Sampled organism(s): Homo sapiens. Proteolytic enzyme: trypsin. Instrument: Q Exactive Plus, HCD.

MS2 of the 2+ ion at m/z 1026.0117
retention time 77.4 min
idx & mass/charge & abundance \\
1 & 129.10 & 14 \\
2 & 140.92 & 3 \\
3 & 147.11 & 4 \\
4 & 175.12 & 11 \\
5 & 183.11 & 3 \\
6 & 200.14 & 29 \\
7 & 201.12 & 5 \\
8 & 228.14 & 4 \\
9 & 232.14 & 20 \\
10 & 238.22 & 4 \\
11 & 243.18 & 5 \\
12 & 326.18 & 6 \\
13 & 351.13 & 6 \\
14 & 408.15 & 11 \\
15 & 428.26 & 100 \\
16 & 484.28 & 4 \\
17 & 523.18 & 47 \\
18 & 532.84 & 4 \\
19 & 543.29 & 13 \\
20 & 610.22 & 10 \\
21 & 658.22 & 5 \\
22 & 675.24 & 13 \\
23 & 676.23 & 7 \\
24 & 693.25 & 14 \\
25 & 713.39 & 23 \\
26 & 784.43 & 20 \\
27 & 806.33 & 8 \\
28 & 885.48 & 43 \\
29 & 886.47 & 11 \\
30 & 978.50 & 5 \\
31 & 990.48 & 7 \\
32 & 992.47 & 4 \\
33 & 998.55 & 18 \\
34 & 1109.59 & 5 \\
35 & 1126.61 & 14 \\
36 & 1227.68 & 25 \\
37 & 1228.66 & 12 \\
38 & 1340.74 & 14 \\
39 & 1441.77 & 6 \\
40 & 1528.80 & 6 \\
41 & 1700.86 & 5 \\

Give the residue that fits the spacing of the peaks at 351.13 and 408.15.
The residue matching the gap of 57.02 is glycine (G), residue mass 57.02.

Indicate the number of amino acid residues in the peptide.
20 residues.

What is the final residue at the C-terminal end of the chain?
That is arginine (R).

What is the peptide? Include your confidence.
KAC(triox)GDSTLTQITAGLDPVGR (90%)

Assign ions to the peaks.
175.12 = y1, 232.14 = y2, 428.26 = y4, 543.29 = y5, 713.39 = y7, 784.43 = y8, 885.48 = y9, 998.55 = y10, 1227.68 = y12, 1340.74 = y13, 200.14 = b2, 351.13 = b3, 408.15 = b4, 523.18 = b5, 610.22 = b6, 1109.59 = y11-NH3, 183.11 = b2-NH3, 693.25 = b7-H2O, 806.33 = b8-H2O

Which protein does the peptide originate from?
Guanine nucleotide-binding protein G(I)/G(S)/G(T) subunit beta-2 (GNB2, P62879), residues 23 to 42.

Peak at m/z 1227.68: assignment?
What appears at m/z 1227.68 is y12, namely the last 12 residues (TQITAGLDPVGR), charge 1+.